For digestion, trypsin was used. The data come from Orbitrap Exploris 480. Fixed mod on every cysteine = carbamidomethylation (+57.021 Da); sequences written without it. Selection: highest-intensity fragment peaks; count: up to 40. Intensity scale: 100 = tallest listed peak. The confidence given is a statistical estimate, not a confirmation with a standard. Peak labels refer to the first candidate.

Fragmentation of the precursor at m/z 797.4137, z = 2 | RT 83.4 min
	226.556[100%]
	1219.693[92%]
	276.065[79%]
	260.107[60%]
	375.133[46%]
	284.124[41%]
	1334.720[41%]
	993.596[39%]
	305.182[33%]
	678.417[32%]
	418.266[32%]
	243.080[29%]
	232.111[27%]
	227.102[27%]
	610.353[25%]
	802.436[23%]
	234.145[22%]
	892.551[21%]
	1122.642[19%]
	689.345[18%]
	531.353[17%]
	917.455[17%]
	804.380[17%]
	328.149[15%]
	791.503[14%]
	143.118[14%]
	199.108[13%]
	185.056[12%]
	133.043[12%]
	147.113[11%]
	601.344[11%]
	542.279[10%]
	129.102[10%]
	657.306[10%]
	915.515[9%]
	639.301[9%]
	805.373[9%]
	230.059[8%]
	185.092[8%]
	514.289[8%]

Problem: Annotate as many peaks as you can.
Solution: y11 at 1219.693 | CD internal at 276.065 | b2 at 260.107 | b3 at 375.133 | y12 at 1334.720 | y9 at 993.596 | y3 at 305.182 | y6 at 678.417 | y4 at 418.266 | a2 at 232.111 | PE internal at 227.102 | y11++ at 610.353 | y2 at 234.145 | y8 at 892.551 | y10 at 1122.642 | y5 at 531.353 | PET internal at 328.149 | y7 at 791.503 | PE-CO internal at 199.108 | immonium C(cam) at 133.043 | y1 at 147.113 | y11-H2O++ at 601.344 | PETTL internal at 542.279 | y1-H2O at 129.102

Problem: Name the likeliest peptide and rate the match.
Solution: VCDPETTLFIIASK
How sure: secure, 99%
Lower-ranked matches: none close